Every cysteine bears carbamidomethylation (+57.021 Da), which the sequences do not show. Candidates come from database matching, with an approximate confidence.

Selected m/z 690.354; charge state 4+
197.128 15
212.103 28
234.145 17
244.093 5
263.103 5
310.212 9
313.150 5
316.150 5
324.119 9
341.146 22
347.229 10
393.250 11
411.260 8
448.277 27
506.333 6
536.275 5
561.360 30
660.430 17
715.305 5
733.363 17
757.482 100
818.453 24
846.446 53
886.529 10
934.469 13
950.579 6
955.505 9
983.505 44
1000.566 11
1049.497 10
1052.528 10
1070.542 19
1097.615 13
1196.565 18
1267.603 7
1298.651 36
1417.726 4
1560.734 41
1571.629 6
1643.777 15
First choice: IRYEGNLHSIDFDTPNEPVITLSK 0.99
Modifications: none
Calculated monoisotopic mass: 2757.3974 Da
Bond coverage: 15 of 23
Organism: Schistosoma mansoni
Assignments: 197.128: PV internal, 212.103: PN internal, 234.145: y2, 244.093: NE internal, 263.103: DF internal, 310.212: PVI internal, 313.150: TPN internal, 316.150: SID internal, 341.146: PNE internal, 347.229: y3, 411.260: PVIT internal, 448.277: y4, 561.360: y5, 660.430: y6, 733.363: b6, 757.482: y7, 818.453: a7, 846.446: b7, 886.529: y8, 955.505: a8, 983.505: b8, 1000.566: y9, 1052.528: b9-H2O, 1070.542: b9, 1097.615: y10, 1298.651: b11, 1560.734: b13, 1643.777: b14-H2O

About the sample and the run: The sample is from Schistosoma mansoni. Sample conditions: material: esophageal fragment; time: adult, 45 days after mouse infection. The digesting enzyme was trypsin.